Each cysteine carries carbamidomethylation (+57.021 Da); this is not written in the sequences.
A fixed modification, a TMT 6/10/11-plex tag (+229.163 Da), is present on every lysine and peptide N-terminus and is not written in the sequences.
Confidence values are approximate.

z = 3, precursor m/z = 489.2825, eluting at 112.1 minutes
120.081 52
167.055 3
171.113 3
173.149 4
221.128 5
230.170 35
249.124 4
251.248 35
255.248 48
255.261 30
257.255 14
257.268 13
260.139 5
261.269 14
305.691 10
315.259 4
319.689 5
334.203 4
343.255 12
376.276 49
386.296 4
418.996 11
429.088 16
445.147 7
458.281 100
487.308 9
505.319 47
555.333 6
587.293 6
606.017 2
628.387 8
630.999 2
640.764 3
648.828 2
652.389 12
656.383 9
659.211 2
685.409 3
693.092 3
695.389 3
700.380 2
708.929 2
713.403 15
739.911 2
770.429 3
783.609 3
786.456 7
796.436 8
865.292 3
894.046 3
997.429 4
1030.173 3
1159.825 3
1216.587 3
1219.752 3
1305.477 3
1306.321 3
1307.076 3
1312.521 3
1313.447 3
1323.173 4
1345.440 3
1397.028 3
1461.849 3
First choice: LDPTGTFEK
Match confidence: 0.99
Molecular formula: C61[13C]8H110N12[15N]2O20 | Monoisotopic mass: 1464.8230 Da | Bonds covered: 8 of 8 | From protein: 2,4-dienoyl-CoA reductase [(3E)-enoyl-CoA-producing], mitochondrial (A0A3Q2GQQ0) | Order not shown by the fragments: none
Annotation: 376.276 (y1), 505.319 (y2), 652.389 (y3), 343.255 (b1), 458.281 (b2), 555.333 (b3), 656.383 (b4), 713.403 (b5), 487.308 (y2-H2O), 695.389 (b5-H2O), 796.436 (b6-H2O), 315.259 (a1), 628.387 (a4), 685.409 (a5), 221.128 (internal TF-CO), 249.124 (internal TF), 120.081 (immonium F), 230.170 (intact tag)

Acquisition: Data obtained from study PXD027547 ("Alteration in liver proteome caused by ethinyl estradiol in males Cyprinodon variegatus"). The sample material stems from Cyprinodon variegatus. The sample: run type: fraction series; material: liver; sex: male; TMT mix: 5 ethinyl estradiol 100 ng/L pools and 5 solvent control (DMSO) pools; time: 7 days exposure. Digestion was done with trypsin. MS used: LTQ Orbitrap Elite.